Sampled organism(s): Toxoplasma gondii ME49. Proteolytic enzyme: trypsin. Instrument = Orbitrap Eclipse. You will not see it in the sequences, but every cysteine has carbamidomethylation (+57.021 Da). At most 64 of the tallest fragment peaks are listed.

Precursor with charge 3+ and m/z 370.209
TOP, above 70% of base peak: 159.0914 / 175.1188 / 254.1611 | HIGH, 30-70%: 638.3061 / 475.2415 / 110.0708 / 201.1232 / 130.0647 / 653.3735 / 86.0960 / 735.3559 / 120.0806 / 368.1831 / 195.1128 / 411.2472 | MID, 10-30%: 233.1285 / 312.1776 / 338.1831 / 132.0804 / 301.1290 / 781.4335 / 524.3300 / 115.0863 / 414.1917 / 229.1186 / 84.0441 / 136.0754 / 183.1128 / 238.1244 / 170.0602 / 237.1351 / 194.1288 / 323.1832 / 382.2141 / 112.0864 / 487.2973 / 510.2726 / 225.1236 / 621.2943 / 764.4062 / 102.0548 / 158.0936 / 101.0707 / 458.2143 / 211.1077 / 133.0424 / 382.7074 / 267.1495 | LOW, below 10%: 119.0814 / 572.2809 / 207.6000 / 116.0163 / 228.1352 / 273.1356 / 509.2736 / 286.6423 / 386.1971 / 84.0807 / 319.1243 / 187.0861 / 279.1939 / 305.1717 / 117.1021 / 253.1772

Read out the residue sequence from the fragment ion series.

From precursor m/z 370.209 and charge 3+, the neutral mass comes to 1107.605 Da.

In the y series, reading runs from the C-terminus and begins at water plus a proton (19.018):
y1 175.1188: +156.1010 = R
y2 312.1776: +137.0588 = H
y3 411.2472: +99.0696 = V
y4 524.3300: +113.0828 = L/I
y5 653.3735: +129.0435 = E
y6 781.4335: +128.0600 = Q
Going from the last y ion to the whole peptide (MH+): 327.18 = a gap of unknown composition

These singly charged ions give only part of the sequence: {327.18}QELVHR. I and L are not distinguished.

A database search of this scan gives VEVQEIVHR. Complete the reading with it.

- VEV: calculated 327.179, observed 327.18
Peptide mass: 1107.604 Da (calculated).

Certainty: confident
Marked peaks: 84.0441 -> Imm-E-H2O; 86.0960 -> Imm-L/I; 101.0707 -> Imm-Q; 102.0548 -> Imm-E; 110.0708 -> Imm-H; 112.0864 -> Imm-R-NH3; 158.0936 -> y1-NH3; 175.1188 -> y1; 201.1232 -> a2; 211.1077 -> b2-H2O; 229.1186 -> b2; 312.1776 -> y2; 382.2141 -> y6-H2O++; 382.7074 -> y6-NH3++; 411.2472 -> y3; 524.3300 -> y4; 653.3735 -> y5; 764.4062 -> y6-NH3; 781.4335 -> y6